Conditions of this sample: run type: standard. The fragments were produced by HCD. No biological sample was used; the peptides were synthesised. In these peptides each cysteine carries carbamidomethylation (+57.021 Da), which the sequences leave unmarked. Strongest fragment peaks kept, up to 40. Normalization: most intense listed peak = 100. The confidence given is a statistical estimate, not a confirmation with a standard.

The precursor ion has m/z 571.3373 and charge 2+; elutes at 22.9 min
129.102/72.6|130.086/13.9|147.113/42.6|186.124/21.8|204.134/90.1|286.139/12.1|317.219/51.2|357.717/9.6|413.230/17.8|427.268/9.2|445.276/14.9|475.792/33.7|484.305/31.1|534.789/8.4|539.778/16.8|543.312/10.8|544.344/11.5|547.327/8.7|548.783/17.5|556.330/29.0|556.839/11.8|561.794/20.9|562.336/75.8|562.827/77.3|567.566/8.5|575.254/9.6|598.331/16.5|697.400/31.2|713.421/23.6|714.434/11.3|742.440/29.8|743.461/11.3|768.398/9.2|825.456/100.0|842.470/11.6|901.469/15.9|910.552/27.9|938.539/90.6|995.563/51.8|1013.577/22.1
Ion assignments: 825.456 [b8], 938.539 [b9], 204.134 [y2], 562.827 [parent-NH3^2+], 562.336 [parent-H2O^2+], 129.102 [y1-H2O], 995.563 [b10], 317.219 [y3], 147.113 [y1], 475.792 [y9-NH3^2+], 697.400 [b7], 484.305 [y9^2+], 910.552 [a9], 186.124 [y2-H2O], 413.230 [b8^2+], 598.331 [b6], 445.276 [y4], 130.086 [y1-NH3], 544.344 [y5], 427.268 [y8-NH3^2+]
Rank 1: SSPRAVVQLGK
Match confidence: almost certain
Lower-ranked matches: none found
Modifications: none
Molecular formula: C49H88N16O15
Calculated mass: 1140.6615 Da
Explained intensity: 75%
Order not fixed by the main ion series: P3-V6